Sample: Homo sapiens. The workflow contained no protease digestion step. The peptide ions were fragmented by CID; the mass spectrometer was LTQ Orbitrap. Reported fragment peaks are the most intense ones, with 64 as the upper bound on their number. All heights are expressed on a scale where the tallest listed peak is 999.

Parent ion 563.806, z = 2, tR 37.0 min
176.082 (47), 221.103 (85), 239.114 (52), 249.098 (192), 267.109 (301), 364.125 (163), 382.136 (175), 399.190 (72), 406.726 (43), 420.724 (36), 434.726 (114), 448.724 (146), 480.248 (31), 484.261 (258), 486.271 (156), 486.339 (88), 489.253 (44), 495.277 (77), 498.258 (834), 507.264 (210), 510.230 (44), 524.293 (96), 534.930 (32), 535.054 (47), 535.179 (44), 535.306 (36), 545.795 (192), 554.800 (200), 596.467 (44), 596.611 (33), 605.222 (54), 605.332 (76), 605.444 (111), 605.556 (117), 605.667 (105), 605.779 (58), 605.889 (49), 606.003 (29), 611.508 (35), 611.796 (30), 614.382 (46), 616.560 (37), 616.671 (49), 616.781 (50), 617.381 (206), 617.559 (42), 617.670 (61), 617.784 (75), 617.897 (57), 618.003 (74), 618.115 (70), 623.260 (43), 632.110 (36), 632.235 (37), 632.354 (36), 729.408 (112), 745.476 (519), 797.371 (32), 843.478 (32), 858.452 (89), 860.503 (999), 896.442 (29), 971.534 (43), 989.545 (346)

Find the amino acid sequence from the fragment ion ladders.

With a charge of 2+, the precursor at m/z 563.806 amounts to 1125.597 Da as a neutral molecule.

y ladder, read from the C-terminal end, beginning with water plus a proton (19.018):
y ion 486.339: +467.321 = an unassigned stretch
y ion 617.381: +131.042 = M
y ion 745.476: +128.095 = K
y ion 860.503: +115.027 = D
y ion 989.545: +129.042 = E
Going from the last y ion to the whole peptide (MH+): 137.06 = H

b-ion series, N-terminus onward, starting at 1.007 (a proton):
b2 267.109: +266.102 = a mass that would fit E + H
b3 382.136: +115.027 = D
b4 510.230: +128.094 = K
b6 797.371: +287.141 = a mass that would fit M + R, or T + W
b7 896.442: +99.071 = V
Subtract the last b ion from the whole peptide (MH+, less water): 212.15 = a mass that would fit L/I + V

Between the cleavages of b 797.371 and y 486.339, by the precursor mass: 156.10 = R

These steps get as far as HEDKMRV<212.15>, leaving the gaps open.

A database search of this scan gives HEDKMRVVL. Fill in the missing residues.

VL weighs 212.152, for the gap of 212.15.
Its calculated mass is 1125.596 Da, and the precursor gives 1125.597.

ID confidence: high
Marked peaks: 860.50 (y7) | 498.26 (b8++) | 745.48 (y6) | 989.55 (y8) | 267.11 (b2) | 617.38 (y5) | 554.80 (prec-H2O++) | 249.10 (b2-H2O) | 382.14 (b3) | 364.13 (b3-H2O) | 486.27 (y8-H2O++) | 448.72 (b7++) | 486.34 (y4) | 495.28 (y8++) | 399.19 (b6++) | 239.11 (a2) | 510.23 (b4) | 489.25 (b8-H2O++) | 971.53 (y8-H2O) | 623.26 (b5-H2O) | 797.37 (b6) | 843.48 (y7-NH3) | 896.44 (b7)